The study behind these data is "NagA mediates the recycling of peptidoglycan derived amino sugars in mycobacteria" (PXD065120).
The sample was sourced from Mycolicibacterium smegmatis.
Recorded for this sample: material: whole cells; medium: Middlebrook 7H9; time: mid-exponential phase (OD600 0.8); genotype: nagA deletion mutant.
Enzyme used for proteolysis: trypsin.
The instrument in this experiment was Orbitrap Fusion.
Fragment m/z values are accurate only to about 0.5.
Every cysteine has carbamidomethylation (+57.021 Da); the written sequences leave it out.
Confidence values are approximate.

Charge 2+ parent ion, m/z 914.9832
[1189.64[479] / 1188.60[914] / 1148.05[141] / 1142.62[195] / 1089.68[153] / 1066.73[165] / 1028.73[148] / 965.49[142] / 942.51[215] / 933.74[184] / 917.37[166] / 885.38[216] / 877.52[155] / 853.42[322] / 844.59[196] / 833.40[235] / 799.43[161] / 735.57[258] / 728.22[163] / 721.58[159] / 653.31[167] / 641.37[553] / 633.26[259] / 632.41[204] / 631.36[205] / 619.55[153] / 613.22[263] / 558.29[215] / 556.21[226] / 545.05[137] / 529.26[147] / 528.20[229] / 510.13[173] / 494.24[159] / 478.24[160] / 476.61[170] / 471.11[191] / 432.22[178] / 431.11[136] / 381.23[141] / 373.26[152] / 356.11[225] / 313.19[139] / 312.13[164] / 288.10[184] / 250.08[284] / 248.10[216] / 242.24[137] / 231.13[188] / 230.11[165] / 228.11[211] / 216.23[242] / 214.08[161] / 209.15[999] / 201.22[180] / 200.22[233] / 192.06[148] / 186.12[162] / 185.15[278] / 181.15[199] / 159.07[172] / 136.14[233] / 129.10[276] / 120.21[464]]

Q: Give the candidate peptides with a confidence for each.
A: AHFDGLPVDFVAQAITK
Assignment confidence: 99%

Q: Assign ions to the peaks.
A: [(120.21, "imm F"), (129.10, "y1-H2O"), (181.15, "a2"), (209.15, "b2"), (230.11, "y2-H2O"), (231.13, "y2-NH3"), (248.10, "y2"), (356.11, "b3"), (432.22, "y4"), (471.11, "b4"), (510.13, "b5-H2O"), (528.20, "b5"), (631.36, "y6"), (641.37, "b6"), (877.52, "y8"), (1188.60, "y11"), (1189.64, "y11 isotope")]

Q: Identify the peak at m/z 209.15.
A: The annotation at m/z 209.15 is b2, which stands for the first 2 residues (AH), charge 1+.

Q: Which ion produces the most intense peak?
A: m/z 209.15: b2, the first 2 residues (AH), charge 1+.

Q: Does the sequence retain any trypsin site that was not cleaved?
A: None.

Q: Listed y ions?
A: y2, y4, y6, y8 and y11.